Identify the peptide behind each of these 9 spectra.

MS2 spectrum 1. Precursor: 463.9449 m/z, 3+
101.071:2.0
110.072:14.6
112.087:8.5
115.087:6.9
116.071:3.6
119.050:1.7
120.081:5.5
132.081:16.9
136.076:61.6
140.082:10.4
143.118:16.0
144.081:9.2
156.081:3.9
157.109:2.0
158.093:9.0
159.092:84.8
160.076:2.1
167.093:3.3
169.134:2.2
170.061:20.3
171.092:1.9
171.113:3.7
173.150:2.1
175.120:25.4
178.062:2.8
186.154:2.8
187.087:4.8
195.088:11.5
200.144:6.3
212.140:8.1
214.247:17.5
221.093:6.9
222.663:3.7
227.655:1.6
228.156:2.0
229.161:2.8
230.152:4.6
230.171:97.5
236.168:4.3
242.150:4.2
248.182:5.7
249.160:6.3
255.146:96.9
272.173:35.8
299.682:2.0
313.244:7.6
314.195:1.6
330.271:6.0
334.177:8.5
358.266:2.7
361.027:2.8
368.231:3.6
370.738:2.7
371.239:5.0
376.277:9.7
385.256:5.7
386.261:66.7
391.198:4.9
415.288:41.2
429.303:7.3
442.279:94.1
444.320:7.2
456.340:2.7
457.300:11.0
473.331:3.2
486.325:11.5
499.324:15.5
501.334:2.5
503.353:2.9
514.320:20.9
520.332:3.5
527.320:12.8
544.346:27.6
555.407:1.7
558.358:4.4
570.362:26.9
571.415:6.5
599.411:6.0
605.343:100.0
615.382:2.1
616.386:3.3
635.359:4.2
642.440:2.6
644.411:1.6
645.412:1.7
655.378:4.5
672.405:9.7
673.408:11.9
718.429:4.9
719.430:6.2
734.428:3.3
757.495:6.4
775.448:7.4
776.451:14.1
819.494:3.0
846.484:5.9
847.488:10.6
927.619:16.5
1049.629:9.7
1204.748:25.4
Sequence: WK(tmt)AGLYGLPR, 0.99
Peak annotations:
y1	175.120
y2	272.173
y3	385.256
y4	442.279
y5	605.343
y6	718.429
y7	775.448
y8	846.484
b2	544.346
b3	615.382
b4	672.405
y1-H2O	157.109
y1-NH3	158.093
y2-NH3	255.146
y3-NH3	368.231
b2-NH3	527.320
b3-NH3^2+	299.682
b4-NH3	655.378
a4	644.411
int. GL-CO	143.118
int. GL	171.113
int. YG	221.093
int. AGL	242.150
int. GLY	334.177
int. GLYG	391.198
int. K(tmt)A	429.303
int. K(tmt)AG	486.325
int. K(tmt)AGL	599.411
immonium R-NH3	112.087
immonium Y	136.076
immonium W	159.092
intact tag	230.171

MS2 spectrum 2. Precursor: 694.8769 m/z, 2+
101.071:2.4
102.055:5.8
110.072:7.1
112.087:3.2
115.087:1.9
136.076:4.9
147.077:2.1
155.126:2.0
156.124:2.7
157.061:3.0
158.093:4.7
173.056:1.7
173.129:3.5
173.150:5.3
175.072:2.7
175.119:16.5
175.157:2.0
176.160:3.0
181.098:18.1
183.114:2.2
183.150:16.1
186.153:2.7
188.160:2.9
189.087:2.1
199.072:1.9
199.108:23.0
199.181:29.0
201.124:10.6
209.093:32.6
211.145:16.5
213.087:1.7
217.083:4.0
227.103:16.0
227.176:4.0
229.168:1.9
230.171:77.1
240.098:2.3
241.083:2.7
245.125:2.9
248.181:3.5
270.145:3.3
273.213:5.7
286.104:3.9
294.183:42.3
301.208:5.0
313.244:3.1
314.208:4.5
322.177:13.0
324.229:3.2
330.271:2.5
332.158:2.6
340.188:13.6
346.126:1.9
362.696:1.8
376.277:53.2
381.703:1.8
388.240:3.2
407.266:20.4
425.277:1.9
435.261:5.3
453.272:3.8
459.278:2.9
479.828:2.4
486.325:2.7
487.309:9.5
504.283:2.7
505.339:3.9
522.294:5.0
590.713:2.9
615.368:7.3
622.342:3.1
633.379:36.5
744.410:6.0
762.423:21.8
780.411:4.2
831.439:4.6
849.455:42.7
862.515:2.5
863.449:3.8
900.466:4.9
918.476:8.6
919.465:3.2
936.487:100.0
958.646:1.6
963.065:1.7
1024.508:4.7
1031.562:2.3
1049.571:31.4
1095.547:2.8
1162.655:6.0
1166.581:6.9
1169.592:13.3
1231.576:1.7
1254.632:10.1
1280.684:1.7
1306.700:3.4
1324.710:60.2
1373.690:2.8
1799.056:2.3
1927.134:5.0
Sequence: EPIISSEEQK(tmt), 0.99
Peak annotations:
y1	376.277
y3	633.379
y4	762.423
y5	849.455
y6	936.487
y7	1049.571
y8	1162.655
b2	227.103
b3	340.188
b4	453.272
y2-H2O	486.325
y2-NH3	487.309
y3-H2O	615.368
y4-H2O	744.410
y5-H2O	831.439
y6-H2O	918.476
y6-NH3	919.465
y7-H2O	1031.562
b2-H2O	209.093
b3-H2O	322.177
b4-H2O	435.261
b5-H2O	522.294
a1	102.055
a2	199.108
a4	425.277
int. SS-CO	147.077
int. SS-H2O	157.061
int. IS-CO	173.129
int. SS	175.072
int. IS-H2O	183.114
int. PI-CO	183.150
int. SE-CO	189.087
int. SE-H2O	199.072
int. II-CO	199.181
int. IS	201.124
int. PI	211.145
int. SE	217.083
int. II	227.176
int. IIS	314.208
int. PII	324.229
int. SEE	346.126
immonium Q	101.071
intact tag	230.171

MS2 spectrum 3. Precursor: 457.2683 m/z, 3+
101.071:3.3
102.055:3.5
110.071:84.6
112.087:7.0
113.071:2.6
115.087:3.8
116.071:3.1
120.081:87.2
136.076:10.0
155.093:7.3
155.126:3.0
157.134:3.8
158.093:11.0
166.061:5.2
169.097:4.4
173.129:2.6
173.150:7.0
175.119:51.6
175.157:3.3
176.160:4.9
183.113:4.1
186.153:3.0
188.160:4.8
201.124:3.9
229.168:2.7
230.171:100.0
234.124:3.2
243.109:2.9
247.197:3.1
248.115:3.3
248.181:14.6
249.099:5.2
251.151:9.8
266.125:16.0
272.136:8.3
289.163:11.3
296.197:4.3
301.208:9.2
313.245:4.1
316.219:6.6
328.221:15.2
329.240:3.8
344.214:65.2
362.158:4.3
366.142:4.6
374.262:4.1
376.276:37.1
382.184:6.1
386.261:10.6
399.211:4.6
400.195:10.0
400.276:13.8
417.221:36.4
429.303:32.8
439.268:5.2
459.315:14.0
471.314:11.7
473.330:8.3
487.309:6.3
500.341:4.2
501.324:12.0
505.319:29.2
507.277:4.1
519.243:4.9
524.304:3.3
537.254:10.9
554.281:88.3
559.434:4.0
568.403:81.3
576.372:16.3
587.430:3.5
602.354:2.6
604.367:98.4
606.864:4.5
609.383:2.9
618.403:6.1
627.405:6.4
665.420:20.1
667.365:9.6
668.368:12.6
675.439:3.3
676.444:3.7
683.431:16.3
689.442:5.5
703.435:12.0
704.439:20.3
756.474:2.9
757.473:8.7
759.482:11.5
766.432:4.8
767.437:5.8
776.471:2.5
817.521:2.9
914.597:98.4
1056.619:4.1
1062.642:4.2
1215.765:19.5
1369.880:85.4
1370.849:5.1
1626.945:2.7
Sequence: (tmt)-NLFVIHQNR, 0.99
Peak annotations:
y1	175.119
y2	289.163
y3	417.221
y4	554.281
y5	667.365
y6	766.432
b1	344.214
b3	604.367
b4	703.435
y1-NH3	158.093
y2-NH3	272.136
y3-H2O	399.211
y3-NH3	400.195
y4-NH3	537.254
a1	316.219
a2	429.303
a3	576.372
a4	675.439
int. QN	243.109
int. IH	251.151
int. HQ	266.125
immonium Q	101.071
immonium H	110.071
immonium R-NH3	112.087
immonium F	120.081
intact tag	230.171

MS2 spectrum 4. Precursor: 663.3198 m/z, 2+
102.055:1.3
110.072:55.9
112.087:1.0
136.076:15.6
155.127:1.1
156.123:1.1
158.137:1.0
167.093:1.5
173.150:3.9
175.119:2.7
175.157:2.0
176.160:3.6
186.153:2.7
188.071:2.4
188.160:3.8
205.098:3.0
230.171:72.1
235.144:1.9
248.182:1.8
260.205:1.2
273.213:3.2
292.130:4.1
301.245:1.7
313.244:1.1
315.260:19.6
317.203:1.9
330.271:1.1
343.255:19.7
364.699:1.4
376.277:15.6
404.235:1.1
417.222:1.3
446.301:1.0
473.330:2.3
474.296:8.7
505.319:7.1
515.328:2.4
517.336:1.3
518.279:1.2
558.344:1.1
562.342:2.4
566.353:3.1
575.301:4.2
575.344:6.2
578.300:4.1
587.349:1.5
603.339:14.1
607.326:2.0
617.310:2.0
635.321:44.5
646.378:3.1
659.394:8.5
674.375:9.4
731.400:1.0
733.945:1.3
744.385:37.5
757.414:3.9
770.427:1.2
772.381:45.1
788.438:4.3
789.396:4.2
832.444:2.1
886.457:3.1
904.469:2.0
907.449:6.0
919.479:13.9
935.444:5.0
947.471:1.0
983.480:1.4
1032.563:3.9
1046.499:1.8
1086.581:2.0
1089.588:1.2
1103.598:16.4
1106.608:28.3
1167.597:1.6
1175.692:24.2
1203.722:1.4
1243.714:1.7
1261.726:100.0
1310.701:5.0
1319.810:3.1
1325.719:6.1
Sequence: (tmt)-SSSSGHYVSW, 0.99
Peak annotations:
y1	205.098
y2	292.130
b1	317.203
b2	404.235
b4	578.300
b5	635.321
b6	772.381
b7	935.444
b5-H2O	617.310
a5	607.326
a6	744.385
a7	907.449
immonium H	110.072
immonium Y	136.076
intact tag	230.171

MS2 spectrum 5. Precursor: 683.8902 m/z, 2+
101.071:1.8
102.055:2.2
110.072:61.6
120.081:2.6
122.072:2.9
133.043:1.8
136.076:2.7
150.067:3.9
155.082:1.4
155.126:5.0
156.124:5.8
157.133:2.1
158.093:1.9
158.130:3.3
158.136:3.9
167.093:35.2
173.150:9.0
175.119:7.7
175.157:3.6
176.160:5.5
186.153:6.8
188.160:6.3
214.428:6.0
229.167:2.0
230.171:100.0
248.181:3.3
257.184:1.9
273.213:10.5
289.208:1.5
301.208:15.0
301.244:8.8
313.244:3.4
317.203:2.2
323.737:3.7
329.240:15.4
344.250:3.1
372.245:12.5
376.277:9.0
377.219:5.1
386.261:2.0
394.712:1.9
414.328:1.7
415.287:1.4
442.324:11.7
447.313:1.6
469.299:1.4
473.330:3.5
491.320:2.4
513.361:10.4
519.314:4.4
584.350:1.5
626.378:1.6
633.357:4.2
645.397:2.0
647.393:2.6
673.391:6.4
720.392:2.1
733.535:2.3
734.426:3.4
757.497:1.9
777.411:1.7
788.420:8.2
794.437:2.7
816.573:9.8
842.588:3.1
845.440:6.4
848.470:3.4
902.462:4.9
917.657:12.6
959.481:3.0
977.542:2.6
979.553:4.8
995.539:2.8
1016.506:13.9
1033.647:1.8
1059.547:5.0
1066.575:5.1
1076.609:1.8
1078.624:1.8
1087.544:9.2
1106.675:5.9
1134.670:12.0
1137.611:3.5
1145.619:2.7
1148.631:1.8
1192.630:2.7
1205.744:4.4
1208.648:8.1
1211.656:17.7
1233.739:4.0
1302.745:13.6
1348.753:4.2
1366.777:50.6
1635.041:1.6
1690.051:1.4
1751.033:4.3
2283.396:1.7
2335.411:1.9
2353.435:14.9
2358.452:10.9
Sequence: (tmt)-AAFNSGK(tmt)VD, 0.90
Peak annotations:
y4	647.393
y5	734.426
y6	848.470
y7	995.539
y8	1066.575
b1	301.208
b2	372.245
b3	519.314
b4	633.357
b5	720.392
b6	777.411
b7	1134.670
b8	1233.739
a1	273.213
a2	344.250
a3	491.320
a7	1106.675
a8	1205.744
p	1366.777
immonium F	120.081
intact tag	230.171

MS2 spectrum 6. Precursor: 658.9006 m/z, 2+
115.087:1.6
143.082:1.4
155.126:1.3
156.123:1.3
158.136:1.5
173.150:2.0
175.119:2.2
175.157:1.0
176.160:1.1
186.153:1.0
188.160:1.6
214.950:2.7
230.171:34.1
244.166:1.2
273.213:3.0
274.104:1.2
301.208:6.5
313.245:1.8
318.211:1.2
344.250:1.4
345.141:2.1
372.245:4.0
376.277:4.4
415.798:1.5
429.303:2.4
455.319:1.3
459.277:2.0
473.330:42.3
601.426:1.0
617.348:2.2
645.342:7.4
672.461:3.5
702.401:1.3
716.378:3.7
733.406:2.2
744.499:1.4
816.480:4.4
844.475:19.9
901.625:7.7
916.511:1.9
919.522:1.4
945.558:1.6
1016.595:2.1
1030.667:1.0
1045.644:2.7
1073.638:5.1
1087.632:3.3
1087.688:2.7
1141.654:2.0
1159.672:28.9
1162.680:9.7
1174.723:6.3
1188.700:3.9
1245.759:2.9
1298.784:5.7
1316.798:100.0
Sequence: AASGEAK(tmt)PK(tmt), 0.99
Peak annotations:
y1	376.277
y2	473.330
y4	901.625
y5	1030.667
y6	1087.688
y7	1174.723
y8	1245.759
b2	143.082
b7	844.475
y2-H2O	455.319
a2	115.087
a7	816.480
p	1316.798
int. SGE	274.104
int. ASGE	345.141
intact tag	230.171

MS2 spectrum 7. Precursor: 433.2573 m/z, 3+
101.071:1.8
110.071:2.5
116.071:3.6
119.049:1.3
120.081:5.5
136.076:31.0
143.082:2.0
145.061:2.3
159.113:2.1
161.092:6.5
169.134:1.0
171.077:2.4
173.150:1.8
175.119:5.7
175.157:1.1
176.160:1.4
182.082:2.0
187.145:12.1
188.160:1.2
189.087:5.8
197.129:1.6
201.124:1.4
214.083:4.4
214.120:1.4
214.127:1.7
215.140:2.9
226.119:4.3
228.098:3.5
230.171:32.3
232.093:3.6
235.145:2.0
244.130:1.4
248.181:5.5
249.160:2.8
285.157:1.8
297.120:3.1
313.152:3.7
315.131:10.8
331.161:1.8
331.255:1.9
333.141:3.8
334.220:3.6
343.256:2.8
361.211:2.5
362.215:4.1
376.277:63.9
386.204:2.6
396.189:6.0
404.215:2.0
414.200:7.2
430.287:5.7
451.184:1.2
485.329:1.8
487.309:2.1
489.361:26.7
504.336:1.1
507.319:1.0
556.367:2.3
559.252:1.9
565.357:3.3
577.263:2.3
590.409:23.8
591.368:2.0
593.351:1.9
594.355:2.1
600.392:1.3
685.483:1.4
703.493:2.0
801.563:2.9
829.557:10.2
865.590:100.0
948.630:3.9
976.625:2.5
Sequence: TSGSVYITLK(tmt), 0.99
Peak annotations:
y1	376.277
y2	489.361
y3	590.409
y4	703.493
b2	189.087
b4	333.141
y4-H2O	685.483
b2-H2O	171.077
b3-H2O	228.098
b4-H2O	315.131
b5-H2O	414.200
b6-H2O	577.263
a2	161.092
int. SGS-H2O	214.083
int. GSV-H2O	226.119
int. SGS	232.093
int. GSV	244.130
int. SGSV	331.161
immonium Y	136.076
intact tag	230.171

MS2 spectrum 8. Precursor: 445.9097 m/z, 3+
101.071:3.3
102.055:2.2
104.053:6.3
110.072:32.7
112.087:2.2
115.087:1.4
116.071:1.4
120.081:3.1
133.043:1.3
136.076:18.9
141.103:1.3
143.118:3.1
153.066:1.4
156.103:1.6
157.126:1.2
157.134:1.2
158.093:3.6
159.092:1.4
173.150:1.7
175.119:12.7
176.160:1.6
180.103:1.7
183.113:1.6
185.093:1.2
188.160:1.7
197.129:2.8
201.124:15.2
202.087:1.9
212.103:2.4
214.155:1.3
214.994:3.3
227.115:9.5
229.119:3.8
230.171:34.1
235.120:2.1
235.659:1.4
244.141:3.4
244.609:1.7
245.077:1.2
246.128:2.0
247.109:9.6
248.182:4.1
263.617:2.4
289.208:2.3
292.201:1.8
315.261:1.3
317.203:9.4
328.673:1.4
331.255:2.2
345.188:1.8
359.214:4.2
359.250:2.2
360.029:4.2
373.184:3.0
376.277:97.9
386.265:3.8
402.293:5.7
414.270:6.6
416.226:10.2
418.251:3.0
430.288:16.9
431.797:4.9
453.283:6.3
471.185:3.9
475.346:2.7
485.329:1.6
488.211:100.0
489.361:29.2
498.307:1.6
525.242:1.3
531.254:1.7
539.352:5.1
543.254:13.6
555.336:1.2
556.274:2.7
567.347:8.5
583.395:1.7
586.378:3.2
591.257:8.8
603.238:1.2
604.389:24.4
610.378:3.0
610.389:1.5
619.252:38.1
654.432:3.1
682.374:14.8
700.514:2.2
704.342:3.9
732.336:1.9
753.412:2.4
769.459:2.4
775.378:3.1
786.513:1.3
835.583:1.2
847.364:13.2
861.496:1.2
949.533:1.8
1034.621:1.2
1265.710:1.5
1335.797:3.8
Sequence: SREDMIDIK(tmt), 0.99
Peak annotations:
y1	376.277
y2	489.361
y3	604.389
b2	244.141
b3	373.184
b4	488.211
b4^2+	244.609
b5	619.252
b6	732.336
b7	847.364
y1-NH3	359.250
y3-H2O	586.378
b2-NH3	227.115
b4-NH3	471.185
a3	345.188
a5	591.257
a6	704.342
int. ID-CO	201.124
int. ID	229.119
int. ED	245.077
immonium E	102.055
immonium M	104.053
immonium R-NH3	112.087
intact tag	230.171

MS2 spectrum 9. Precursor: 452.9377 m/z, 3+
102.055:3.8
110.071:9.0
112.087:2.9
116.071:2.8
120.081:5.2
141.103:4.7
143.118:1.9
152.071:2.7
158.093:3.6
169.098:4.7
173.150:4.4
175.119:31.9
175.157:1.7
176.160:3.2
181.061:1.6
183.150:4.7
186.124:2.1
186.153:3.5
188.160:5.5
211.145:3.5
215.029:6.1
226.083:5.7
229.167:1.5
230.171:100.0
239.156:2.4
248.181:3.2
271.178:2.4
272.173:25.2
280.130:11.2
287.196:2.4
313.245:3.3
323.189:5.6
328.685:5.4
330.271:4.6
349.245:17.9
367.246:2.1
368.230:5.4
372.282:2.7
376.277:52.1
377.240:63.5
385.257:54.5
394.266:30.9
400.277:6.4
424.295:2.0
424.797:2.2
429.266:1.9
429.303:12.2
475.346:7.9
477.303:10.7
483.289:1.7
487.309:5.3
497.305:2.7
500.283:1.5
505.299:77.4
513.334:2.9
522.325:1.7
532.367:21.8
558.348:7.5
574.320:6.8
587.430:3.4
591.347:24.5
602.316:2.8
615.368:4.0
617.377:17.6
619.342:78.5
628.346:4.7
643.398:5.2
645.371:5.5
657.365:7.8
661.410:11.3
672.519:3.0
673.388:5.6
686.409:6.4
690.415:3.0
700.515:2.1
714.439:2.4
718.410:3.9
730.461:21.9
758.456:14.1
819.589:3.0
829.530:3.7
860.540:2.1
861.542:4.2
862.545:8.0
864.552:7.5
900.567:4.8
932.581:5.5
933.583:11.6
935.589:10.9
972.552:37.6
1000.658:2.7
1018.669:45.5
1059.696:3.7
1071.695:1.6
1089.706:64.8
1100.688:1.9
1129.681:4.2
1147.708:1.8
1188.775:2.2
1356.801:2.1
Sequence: (tmt)-R(me)GGMIVDPLR, 0.85
Peak annotations:
y1	175.119
y3	385.257
y4	500.283
b4	645.371
b4^2+	323.189
b5	758.456
b6^2+	429.266
b7	972.552
y1-NH3	158.093
y2-NH3	271.178
y3-H2O	367.246
y3-NH3	368.230
b3-NH3	497.305
b4-NH3	628.346
a4	617.377
a5	730.461
p	1356.801
immonium R-NH3	112.087
intact tag	230.171

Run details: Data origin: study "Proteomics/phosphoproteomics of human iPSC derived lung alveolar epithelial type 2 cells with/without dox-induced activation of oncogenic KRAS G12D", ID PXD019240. The sample comes from Homo sapiens. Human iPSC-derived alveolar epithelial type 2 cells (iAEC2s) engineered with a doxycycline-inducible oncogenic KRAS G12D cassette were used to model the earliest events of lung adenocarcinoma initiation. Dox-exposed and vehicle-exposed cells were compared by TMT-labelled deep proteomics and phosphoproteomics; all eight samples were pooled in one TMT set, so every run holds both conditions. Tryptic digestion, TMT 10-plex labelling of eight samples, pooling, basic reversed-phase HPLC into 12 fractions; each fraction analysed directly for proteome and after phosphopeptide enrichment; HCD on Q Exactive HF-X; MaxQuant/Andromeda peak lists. Enzymatic digestion was performed using trypsin. Data acquired on Q Exactive HF-X. Multiply charged fragments may be listed at their singly charged m/z, since the data were charge-deconvoluted.